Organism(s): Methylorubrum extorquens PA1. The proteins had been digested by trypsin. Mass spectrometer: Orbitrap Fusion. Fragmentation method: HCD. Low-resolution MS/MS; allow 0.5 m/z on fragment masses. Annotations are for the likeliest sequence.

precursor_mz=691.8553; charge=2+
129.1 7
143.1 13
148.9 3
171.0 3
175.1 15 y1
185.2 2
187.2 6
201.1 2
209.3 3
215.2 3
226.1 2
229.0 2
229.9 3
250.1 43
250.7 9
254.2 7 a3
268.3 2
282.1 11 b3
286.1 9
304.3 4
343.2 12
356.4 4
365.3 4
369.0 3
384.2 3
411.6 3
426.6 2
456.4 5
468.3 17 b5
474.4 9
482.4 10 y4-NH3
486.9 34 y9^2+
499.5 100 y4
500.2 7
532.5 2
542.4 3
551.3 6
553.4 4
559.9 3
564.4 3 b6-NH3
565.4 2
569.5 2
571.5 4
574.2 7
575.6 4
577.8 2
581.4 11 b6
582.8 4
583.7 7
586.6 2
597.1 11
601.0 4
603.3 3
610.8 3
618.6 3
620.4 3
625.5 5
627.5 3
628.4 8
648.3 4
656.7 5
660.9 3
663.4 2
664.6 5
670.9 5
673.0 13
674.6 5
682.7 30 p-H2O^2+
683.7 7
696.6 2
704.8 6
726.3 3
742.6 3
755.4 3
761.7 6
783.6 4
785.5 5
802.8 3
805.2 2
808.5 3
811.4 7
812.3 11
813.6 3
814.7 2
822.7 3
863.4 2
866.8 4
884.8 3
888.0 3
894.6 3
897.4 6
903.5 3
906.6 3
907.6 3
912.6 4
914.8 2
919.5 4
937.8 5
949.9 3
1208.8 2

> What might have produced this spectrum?
[Gln->pyro-Glu]-QAVEGLTSDPARR
Confidence: 99%

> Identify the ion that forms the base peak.
The ion y4 gives the peak at m/z 499.5; it corresponds to the last 4 residues (PARR), charge 1+.

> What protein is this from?
Methyl-accepting transducer domain-containing protein (TK0001_3164, A0A2N9AQZ2), residues 388 to 400.

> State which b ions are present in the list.
b3, b5 and b6.